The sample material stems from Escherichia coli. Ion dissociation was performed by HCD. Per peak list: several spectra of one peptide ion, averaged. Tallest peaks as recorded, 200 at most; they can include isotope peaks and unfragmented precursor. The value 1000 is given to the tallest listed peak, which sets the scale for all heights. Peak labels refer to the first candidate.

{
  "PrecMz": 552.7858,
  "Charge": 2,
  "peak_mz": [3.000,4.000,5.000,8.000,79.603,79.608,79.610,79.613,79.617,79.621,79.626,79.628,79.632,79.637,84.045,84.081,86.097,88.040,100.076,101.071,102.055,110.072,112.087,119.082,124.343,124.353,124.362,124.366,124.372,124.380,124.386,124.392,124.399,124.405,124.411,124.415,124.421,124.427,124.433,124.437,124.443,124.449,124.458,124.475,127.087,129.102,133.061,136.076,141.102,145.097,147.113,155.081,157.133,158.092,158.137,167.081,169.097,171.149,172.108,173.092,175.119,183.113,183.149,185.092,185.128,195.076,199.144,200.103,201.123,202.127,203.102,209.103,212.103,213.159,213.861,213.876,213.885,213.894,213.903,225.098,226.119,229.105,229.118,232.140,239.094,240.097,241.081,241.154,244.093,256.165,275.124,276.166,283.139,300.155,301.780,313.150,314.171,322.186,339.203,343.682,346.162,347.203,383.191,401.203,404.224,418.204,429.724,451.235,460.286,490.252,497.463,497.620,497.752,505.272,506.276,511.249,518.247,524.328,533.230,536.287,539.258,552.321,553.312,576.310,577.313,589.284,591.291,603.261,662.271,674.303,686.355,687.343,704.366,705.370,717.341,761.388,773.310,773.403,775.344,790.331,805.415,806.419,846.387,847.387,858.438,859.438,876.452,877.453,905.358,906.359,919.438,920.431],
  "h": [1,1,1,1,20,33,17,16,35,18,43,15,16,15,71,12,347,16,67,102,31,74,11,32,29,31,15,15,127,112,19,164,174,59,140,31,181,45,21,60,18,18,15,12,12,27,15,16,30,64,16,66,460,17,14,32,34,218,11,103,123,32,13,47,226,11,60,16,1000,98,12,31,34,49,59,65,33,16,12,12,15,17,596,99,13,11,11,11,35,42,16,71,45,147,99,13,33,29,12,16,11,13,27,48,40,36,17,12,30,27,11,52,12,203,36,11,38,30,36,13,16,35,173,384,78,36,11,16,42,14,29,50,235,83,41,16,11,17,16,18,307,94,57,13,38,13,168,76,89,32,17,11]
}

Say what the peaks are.
m/z 201.123: a2
m/z 229.118: b2
m/z 157.133: LA-CO internal
m/z 576.310: y5
m/z 86.097: Imm-L/I
m/z 805.415: y7
m/z 704.366: y6
m/z 185.128: LA internal
m/z 505.272: y4
m/z 876.452: y8
m/z 300.155: b3
m/z 175.119: y1
m/z 173.092: AT internal
m/z 101.071: Imm-Q
m/z 202.127: a2 iso1
m/z 806.419: y7 iso1
m/z 705.370: y6 iso1
m/z 577.313: y5 iso1
m/z 877.453: y8 iso1
m/z 84.045: Imm-Q-NH3
m/z 276.166: y2
m/z 155.081: AT-H2O internal
m/z 145.097: AT-CO internal
m/z 687.343: y6-NH3
m/z 401.203: b4
m/z 404.224: y3
m/z 858.438: y8-H2O
m/z 506.276: y4 iso1
m/z 686.355: y6-H2O
m/z 383.191: b4-H2O
m/z 158.092: y1-NH3
m/z 429.724: y8-H2O²⁺
m/z 88.040: a1
m/z 343.682: y6-H2O²⁺
m/z 200.103: QA internal
m/z 158.137: LA-CO internal iso1
m/z 859.438: y8-H2O iso1
m/z 172.108: QA-CO internal
m/z 511.249: b5-H2O
m/z 112.087: Imm-R-NH3

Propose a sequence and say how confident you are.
{"DLATQATQTR": "near certain"}